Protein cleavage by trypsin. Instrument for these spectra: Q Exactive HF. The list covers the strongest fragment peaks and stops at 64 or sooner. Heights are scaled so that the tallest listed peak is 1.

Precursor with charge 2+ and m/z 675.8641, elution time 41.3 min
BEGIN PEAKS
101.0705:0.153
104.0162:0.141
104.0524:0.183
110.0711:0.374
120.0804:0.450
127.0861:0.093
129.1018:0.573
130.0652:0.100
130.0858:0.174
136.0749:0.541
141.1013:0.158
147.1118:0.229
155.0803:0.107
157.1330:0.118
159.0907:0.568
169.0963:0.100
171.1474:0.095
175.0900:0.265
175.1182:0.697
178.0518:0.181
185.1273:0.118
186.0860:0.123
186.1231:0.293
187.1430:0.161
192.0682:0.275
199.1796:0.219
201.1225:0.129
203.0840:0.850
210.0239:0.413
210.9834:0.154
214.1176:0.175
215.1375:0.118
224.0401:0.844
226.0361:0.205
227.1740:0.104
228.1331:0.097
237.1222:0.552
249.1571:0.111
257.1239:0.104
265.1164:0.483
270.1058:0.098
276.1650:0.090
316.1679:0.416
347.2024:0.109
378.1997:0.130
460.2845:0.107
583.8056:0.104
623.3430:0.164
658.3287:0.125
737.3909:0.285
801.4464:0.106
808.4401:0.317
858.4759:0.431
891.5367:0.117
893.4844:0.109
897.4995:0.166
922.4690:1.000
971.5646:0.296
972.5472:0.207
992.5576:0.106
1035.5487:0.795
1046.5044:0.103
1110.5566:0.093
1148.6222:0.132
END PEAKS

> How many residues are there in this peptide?
The peptide is 12 residues long.

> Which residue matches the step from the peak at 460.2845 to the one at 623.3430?
The peaks are 163.0585 apart, matching tyrosine (Y) with residue mass 163.0633.

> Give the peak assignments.
104.0524 imm M, 136.0749 imm Y, 175.0900 a2, 175.1182 y1, 203.0840 b2, 276.1650 y2, 316.1679 b3, 347.2024 y3, 460.2845 y4, 623.3430 y5, 737.3909 y6, 922.4690 y8, 1035.5487 y9

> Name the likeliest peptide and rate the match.
  MAILNANYIATR (very strong)